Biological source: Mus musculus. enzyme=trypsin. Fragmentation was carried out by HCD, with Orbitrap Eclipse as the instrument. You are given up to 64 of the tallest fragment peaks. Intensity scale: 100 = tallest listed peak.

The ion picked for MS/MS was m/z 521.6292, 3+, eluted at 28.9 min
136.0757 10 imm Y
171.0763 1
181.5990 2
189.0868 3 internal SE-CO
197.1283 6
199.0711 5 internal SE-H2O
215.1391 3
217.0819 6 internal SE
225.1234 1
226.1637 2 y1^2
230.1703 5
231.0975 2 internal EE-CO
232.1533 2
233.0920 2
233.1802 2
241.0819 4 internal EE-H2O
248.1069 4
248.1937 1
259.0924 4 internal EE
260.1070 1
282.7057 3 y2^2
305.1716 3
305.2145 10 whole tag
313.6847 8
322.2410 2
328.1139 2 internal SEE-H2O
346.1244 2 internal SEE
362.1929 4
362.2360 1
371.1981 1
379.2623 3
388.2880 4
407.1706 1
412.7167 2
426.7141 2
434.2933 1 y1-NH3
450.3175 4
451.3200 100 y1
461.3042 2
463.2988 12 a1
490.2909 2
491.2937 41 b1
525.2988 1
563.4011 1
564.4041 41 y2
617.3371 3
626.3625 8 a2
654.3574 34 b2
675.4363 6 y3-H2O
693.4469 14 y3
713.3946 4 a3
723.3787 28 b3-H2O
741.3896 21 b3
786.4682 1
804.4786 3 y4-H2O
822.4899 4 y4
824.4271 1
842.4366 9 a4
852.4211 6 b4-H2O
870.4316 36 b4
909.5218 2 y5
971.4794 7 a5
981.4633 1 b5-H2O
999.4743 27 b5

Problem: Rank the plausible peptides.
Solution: {"[+304.2071]-WYSEELK[+304.2071]": "99%"}